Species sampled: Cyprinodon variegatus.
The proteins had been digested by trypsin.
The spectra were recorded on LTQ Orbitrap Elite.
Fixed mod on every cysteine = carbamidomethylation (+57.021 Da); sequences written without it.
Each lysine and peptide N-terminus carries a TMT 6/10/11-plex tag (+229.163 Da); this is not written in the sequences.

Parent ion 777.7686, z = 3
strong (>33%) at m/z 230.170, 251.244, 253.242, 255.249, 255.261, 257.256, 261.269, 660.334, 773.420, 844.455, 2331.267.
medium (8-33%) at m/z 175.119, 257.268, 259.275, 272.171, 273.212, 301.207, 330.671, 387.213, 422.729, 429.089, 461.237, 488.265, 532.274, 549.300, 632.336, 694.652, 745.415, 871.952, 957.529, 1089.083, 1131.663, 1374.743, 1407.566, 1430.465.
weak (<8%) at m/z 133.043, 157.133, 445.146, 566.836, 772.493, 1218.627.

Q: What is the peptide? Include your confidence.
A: ACAQLALGADNEVLKSGR
Confidence: 99%
Could also be: -

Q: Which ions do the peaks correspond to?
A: 133.043 -> imm. C(cam) | 175.119 -> y1 | 230.170 -> whole tag | 273.212 -> a1 | 301.207 -> b1 | 461.237 -> b2 | 532.274 -> b3 | 632.336 -> a4 | 660.334 -> b4 | 772.493 -> y5-NH3 | 773.420 -> b5 | 844.455 -> b6 | 957.529 -> b7 | 1131.663 -> y8 | 1374.743 -> y11 | 2331.267 -> precursor